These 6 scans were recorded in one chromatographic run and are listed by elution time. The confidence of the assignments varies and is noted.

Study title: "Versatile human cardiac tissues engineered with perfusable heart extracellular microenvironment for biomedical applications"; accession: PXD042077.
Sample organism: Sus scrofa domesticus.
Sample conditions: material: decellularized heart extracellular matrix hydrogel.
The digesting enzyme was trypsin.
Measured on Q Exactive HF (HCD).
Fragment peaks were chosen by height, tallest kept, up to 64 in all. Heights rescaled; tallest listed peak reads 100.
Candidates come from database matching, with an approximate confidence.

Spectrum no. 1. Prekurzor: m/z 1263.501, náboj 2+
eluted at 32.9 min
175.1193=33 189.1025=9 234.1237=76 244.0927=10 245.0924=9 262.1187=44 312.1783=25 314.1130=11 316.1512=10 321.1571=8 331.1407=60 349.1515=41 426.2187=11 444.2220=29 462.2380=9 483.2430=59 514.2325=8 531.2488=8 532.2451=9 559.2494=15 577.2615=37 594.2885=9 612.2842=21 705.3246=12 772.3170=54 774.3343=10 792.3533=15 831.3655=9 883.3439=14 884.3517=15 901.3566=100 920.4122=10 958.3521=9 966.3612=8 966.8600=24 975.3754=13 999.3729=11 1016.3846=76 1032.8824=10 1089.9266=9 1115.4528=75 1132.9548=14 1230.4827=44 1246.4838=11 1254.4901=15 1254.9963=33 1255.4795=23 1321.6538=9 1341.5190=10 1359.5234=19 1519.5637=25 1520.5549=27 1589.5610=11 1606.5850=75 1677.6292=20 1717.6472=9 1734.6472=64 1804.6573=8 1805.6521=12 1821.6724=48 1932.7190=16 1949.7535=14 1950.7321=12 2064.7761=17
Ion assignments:
- y1 +R, 175.1193
- y2 +H, 312.1783
- y3 +N, 426.2187
- y4 +G, 483.2430
- y5 +E, 612.2842
- y6 +C[Carbamidomethyl], 772.3170
- y7 +E, 901.3566
- y8 +D, 1016.3846
- y9 +V, 1115.4528
- y10 +D, 1230.4827
- y11 +E, 1359.5234
- y12 +C[Carbamidomethyl], 1519.5637
- y13 +S, 1606.5850
- y14 +A, 1677.6292
- y15 +G, 1734.6472
- y16 +S, 1821.6724
- y17 +Q, 1949.7535
- y17²⁺, 975.3754
- y18 +D, 2064.7761
- y18²⁺, 1032.8824
- y20²⁺ +SL, 1132.9548
- b2 +[Carbamidomethyl]-GF, 262.1187
- b3 +S, 349.1515
- b4 +L, 462.2380
- b5 +D, 577.2615
- b6 +Q, 705.3246
- b7 +S, 792.3533
- b9 +GA, 920.4122
- y7-H2O, 883.3439
- y8-NH3, 999.3729
- y11-H2O, 1341.5190
- y13-NH3, 1589.5610
- y16-NH3, 1804.6573
- y17-NH3, 1932.7190
- y17-H2O²⁺, 966.3612
- y17-NH3²⁺, 966.8600
- b3-H2O, 331.1407
- b4-H2O, 444.2220
- b5-H2O, 559.2494
- b7-H2O, 774.3343
- b8-H2O, 831.3655
- a2, 234.1237
- a3, 321.1571
- precursor-H2O²⁺, 1254.4901
- precursor-NH3²⁺, 1254.9963
- int. DQ, 244.0927
- int. SLD, 316.1512
- y7-H2O M+1, 884.3517
- y12 M+1, 1520.5549
- y16-NH3 M+1, 1805.6521
Sequences that fit:
1) [Carbamidomethyl]-GFSLDQSGASC[Carbamidomethyl]EDVDEC[Carbamidomethyl]EGNHR: 0.75
Neutral mass: 2524.987 Da

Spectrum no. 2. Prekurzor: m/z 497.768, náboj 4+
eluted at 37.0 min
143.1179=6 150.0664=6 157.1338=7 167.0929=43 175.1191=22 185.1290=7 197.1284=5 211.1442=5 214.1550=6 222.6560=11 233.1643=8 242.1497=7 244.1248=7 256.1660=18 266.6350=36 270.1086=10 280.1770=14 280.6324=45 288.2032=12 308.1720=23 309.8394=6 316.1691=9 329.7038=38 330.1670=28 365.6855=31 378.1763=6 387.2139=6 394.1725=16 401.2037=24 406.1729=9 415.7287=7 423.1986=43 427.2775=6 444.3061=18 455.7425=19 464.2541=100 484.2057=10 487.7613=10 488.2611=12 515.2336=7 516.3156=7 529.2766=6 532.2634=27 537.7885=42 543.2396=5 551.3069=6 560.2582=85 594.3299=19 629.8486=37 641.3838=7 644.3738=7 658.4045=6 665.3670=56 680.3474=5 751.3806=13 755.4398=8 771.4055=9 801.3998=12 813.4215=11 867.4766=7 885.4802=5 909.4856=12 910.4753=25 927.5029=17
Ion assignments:
- y1 +R, 175.1191
- y2 +L, 288.2032
- y3 +R, 444.3061
- y3²⁺, 222.6560
- y5 +VD, 658.4045
- y5²⁺, 329.7038
- y6²⁺ +D, 387.2139
- y7²⁺ +G, 415.7287
- y8 +P, 927.5029
- y8²⁺, 464.2541
- y8³⁺, 309.8394
- y9²⁺ +F, 537.7885
- y10²⁺ +L, 594.3299
- y11²⁺ +A, 629.8486
- y12²⁺ +A, 665.3670
- b2 +[Carbamidomethyl]-HL, 308.1720
- b3 +D, 423.1986
- b4 +H, 560.2582
- b4²⁺, 280.6324
- b5²⁺ +V, 330.1670
- b6²⁺ +A, 365.6855
- b6³⁺, 244.1248
- b7 +A, 801.3998
- b7²⁺, 401.2037
- y3-NH3, 427.2775
- y7-NH3, 813.4215
- y8-H2O, 909.4856
- y8-NH3, 910.4753
- y8-NH3²⁺, 455.7425
- y9-NH3²⁺, 529.2766
- a1, 167.0929
- a2, 280.1770
- a4, 532.2634
- int. AL-CO, 157.1338
- int. AL, 185.1290
- int. VAA, 242.1497
- int. AAL, 256.1660
- int. PGD, 270.1086
- int. PGDVD, 484.2057
Sequences that fit:
1) [Carbamidomethyl]-HLDHVAALFPGDVDRLR: 0.65
2) H[Carbamidomethyl]LDHVAALFPGDVDRLR: 0.10
Neutral mass: 1987.043 Da

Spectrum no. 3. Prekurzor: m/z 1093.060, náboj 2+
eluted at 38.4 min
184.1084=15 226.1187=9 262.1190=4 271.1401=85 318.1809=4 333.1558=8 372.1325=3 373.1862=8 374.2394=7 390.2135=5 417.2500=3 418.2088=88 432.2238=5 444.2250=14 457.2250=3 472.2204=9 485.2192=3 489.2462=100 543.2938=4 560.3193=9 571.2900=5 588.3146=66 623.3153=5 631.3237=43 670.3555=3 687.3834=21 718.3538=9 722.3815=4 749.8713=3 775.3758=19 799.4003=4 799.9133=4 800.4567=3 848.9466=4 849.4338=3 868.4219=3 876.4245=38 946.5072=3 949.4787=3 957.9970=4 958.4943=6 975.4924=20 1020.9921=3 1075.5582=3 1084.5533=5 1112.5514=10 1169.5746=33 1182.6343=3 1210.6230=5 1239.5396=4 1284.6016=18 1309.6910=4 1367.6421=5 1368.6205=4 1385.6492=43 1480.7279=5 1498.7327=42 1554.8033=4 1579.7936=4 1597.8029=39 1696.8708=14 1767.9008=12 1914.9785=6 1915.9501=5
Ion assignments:
- y4, 374.2394
- y6 +PC[Carbamidomethyl], 631.3237
- y7 +S, 718.3538
- y8 +G, 775.3758
- y9 +T, 876.4245
- y10 +V, 975.4924
- y11 +H, 1112.5514
- y12 +G, 1169.5746
- y13 +D, 1284.6016
- y14 +T, 1385.6492
- y15 +I, 1498.7327
- y15²⁺, 749.8713
- y16 +V, 1597.8029
- y16²⁺, 799.4003
- y17 +V, 1696.8708
- y17²⁺, 848.9466
- y18 +A, 1767.9008
- y19 +F, 1914.9785
- y19²⁺, 957.9970
- b2 +[Carbamidomethyl]-VN, 271.1401
- b3 +F, 418.2088
- b4 +A, 489.2462
- b5 +V, 588.3146
- b6 +V, 687.3834
- b11, 1210.6230
- b12 +V, 1309.6910
- b15 +TGS, 1554.8033
- y14-H2O, 1367.6421
- y14-NH3, 1368.6205
- y15-H2O, 1480.7279
- y16-H2O, 1579.7936
- y19-NH3²⁺, 949.4787
- b4-NH3, 472.2204
- b5-NH3, 571.2900
- b6-NH3, 670.3555
- a3, 390.2135
- a5, 560.3193
- a11, 1182.6343
- precursor-NH3²⁺, 1084.5533
- int. NF, 262.1190
- int. FAV, 318.1809
- int. NFA, 333.1558
- int. PC[Carbamidomethyl]GG, 372.1325
- int. FAVV, 417.2500
- int. NFAV, 432.2238
- int. PC[Carbamidomethyl]GGI, 485.2192
- y19²⁺ M+1, 958.4943
Sequences that fit:
1) [Carbamidomethyl]-VNFAVVITDGHVTGSPC[Carbamidomethyl]GGIK: 0.50
Neutral mass: 2184.105 Da

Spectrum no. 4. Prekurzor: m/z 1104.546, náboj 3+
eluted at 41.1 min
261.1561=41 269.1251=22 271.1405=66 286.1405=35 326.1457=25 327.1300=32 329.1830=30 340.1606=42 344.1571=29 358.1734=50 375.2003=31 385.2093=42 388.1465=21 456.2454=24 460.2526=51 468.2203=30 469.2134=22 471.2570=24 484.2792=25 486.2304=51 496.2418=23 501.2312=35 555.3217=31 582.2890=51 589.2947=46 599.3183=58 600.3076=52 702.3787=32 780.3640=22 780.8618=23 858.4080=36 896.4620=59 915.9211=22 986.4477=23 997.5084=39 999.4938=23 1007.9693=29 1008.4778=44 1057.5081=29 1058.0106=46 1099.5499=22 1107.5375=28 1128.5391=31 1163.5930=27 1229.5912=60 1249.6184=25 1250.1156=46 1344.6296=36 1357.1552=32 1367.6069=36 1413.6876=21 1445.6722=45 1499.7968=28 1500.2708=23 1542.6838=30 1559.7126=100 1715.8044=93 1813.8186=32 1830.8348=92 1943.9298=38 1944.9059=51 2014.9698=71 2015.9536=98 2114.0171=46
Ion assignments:
- y2 +NK, 261.1561
- y4 +AQ, 460.2526
- y5 +E, 589.2947
- y6 +L, 702.3787
- y7 +H[Carbamidomethyl], 896.4620
- y8 +T, 997.5084
- y9 +M, 1128.5391
- y10 +T, 1229.5912
- y11 +D, 1344.6296
- y12 +T, 1445.6722
- y13 +N, 1559.7126
- y13²⁺, 780.3640
- y15 +GV, 1715.8044
- y15²⁺, 858.4080
- y16 +D, 1830.8348
- y16²⁺, 915.9211
- y17 +I, 1943.9298
- y18 +A, 2014.9698
- y18²⁺, 1007.9693
- y19 +V, 2114.0171
- y19²⁺, 1057.5081
- y21²⁺ +LV, 1163.5930
- y23²⁺ +GD, 1249.6184
- y25²⁺ +SQ, 1357.1552
- y26²⁺ +L, 1413.6876
- b3 +AAQ, 271.1405
- b4 +S, 358.1734
- b5 +Q, 486.2304
- b6 +L, 599.3183
- b10, 986.4477
- b11 +L, 1099.5499
- y13-NH3, 1542.6838
- y16-NH3, 1813.8186
- b4-H2O, 340.1606
- b5-H2O, 468.2203
- b6-NH3, 582.2890
- int. GDL, 286.1405
- int. QSQ-H2O, 326.1457
- int. SQL, 329.1830
- int. QSQ, 344.1571
- int. GDLV, 385.2093
- int. SQGD, 388.1465
- y13²⁺ M+1, 780.8618
- y18²⁺ M+1, 1008.4778
- y19²⁺ M+1, 1058.0106
- y23²⁺ M+1, 1250.1156
Sequences that fit:
1) AAQSQLSQGDLVVAIDGVNTDTMTH[Carbamidomethyl]LEAQNK: 0.90
Explained intensity: 76% | Neutral mass: 3310.616 Da

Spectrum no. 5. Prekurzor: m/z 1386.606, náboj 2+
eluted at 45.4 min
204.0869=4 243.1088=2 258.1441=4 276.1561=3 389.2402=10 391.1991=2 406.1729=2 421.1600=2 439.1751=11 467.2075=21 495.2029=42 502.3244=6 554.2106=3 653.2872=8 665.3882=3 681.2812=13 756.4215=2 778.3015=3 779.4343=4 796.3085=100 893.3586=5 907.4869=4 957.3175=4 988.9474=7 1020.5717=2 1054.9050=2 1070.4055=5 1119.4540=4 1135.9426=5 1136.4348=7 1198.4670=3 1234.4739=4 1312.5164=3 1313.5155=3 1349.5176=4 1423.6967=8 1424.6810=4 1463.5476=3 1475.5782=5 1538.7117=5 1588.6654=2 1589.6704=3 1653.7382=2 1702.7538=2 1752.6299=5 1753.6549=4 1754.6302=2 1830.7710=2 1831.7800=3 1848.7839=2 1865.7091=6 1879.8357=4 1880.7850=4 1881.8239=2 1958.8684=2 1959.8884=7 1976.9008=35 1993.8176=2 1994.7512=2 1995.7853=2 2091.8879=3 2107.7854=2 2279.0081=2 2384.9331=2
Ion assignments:
- y2 +EK, 276.1561
- y3 +L, 389.2402
- y4 +I, 502.3244
- y5 +Y, 665.3882
- y6 +N, 779.4343
- y7 +Q, 907.4869
- y8 +I, 1020.5717
- y12, 1423.6967
- y13 +D, 1538.7117
- y14 +D, 1653.7382
- y16 +PE, 1879.8357
- y17 +P, 1976.9008
- y17²⁺, 988.9474
- y18 +D, 2091.8879
- b4, 495.2029
- b5 +W, 681.2812
- b6 +D, 796.3085
- b7 +P, 893.3586
- b9 +PE, 1119.4540
- b10 +D, 1234.4739
- b11 +D, 1349.5176
- b13 +GG, 1463.5476
- b15 +C[Carbamidomethyl]E, 1752.6299
- b16 +I, 1865.7091
- b18 +QN, 2107.7854
- b19²⁺ +Y, 1135.9426
- y2-H2O, 258.1441
- y17-H2O, 1958.8684
- y17-NH3, 1959.8884
- b6-H2O, 778.3015
- a4, 467.2075
- a5, 653.2872
- int. QN, 243.1088
- int. NYI, 391.1991
- int. QNY, 406.1729
- int. HWD, 439.1751
- int. PPEDD, 554.2106
- b19²⁺ M+1, 1136.4348
Sequences that fit:
1) C[Pyro-carbamidomethyl]TLHWDPPEDDGGC[Carbamidomethyl]EIQNYILEK: 0.70
Neutral mass: 2771.197 Da

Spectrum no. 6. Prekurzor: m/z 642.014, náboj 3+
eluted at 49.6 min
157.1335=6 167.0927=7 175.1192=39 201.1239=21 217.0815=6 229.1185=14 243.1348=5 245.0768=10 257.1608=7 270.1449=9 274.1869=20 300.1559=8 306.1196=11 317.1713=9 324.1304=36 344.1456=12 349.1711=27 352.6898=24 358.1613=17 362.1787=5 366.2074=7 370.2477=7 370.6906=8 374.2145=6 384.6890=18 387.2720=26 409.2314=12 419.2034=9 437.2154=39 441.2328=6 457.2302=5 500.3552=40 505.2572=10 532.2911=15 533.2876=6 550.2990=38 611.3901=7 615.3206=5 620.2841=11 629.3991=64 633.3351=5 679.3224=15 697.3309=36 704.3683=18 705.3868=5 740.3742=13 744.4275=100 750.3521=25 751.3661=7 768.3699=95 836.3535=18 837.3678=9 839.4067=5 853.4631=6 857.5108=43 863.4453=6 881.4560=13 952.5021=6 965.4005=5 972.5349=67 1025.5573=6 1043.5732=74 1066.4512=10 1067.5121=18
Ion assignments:
- y1 +R, 175.1192
- y2 +V, 274.1869
- y3 +L, 387.2720
- y4 +L, 500.3552
- y5 +E, 629.3991
- y6 +D, 744.4275
- y7 +L, 857.5108
- y8 +D, 972.5349
- y9 +A, 1043.5732
- b2 +[Carbamidomethyl]-EH, 324.1304
- b3 +L, 437.2154
- b4 +L, 550.2990
- b5 +M[Oxidation], 697.3309
- b5²⁺, 349.1711
- b6 +A, 768.3699
- b6²⁺, 384.6890
- b7 +L, 881.4560
- b7²⁺, 441.2328
- b8 +A, 952.5021
- b9 +D, 1067.5121
- y2-NH3, 257.1608
- y3-NH3, 370.2477
- y5-H2O, 611.3901
- y9-H2O, 1025.5573
- b2-H2O, 306.1196
- b3-H2O, 419.2034
- b4-H2O, 532.2911
- b5-CH4SO, 633.3351
- b5-H2O, 679.3224
- b6-CH4SO, 704.3683
- b7-H2O, 863.4453
- a6, 740.3742
- a7, 853.4631
- int. DL-CO, 201.1239
- int. DE-CO, 217.0815
- int. DL, 229.1185
- int. EL, 243.1348
- int. DE, 245.0768
- int. LAD, 300.1559
- int. DLD, 344.1456
- int. LDE, 358.1613
Sequences that fit:
1) [Carbamidomethyl]-EHLLM[Oxidation]ALADLDELLVR: 0.55
2) EH[Carbamidomethyl]LLM[Oxidation]ALADLDELLVR: 0.15
Neutral mass: 1923.020 Da